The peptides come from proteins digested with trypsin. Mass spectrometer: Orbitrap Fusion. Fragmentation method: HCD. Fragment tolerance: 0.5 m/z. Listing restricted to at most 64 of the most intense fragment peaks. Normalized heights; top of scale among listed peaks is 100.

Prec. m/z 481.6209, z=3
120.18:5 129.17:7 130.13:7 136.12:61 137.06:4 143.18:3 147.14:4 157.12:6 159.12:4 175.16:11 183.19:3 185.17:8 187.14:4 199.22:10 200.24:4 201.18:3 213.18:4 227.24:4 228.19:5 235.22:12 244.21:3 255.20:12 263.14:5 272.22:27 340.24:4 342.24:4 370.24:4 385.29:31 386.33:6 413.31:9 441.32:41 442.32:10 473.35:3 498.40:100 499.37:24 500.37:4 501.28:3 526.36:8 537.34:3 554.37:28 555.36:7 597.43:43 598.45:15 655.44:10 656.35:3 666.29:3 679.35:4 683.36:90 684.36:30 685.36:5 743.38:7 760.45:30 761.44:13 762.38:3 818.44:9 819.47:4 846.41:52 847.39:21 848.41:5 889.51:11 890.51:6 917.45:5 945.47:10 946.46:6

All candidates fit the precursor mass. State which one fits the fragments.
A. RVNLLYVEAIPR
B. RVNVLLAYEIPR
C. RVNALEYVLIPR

C, RVNALEYVLIPR. b and y ions matched in the spectrum: 11 for A, 8 for B and 18 for C.

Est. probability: 99%
Fragment matches:
y4	498.40
b6	683.36
immonium Y	136.12
b7	846.41
y5	597.43
b4	441.32
y3	385.29
y6	760.45
b6 iso1	684.36
b5	554.37
y2	272.22
y4 iso1	499.37
b7 iso1	847.39
y5 iso1	598.45
y6 iso1	761.44
y2-NH3	255.20
y1	175.16
y7	889.51
b8	945.47
b4 iso1	442.32
a6	655.44
a4	413.31
a5	526.36
b5 iso1	555.36
a1	129.17
b8 iso1	946.46
y3 iso1	386.33
y1-H2O	157.12
y7 iso1	890.51
a2	228.19
b3	370.24
b8++	473.35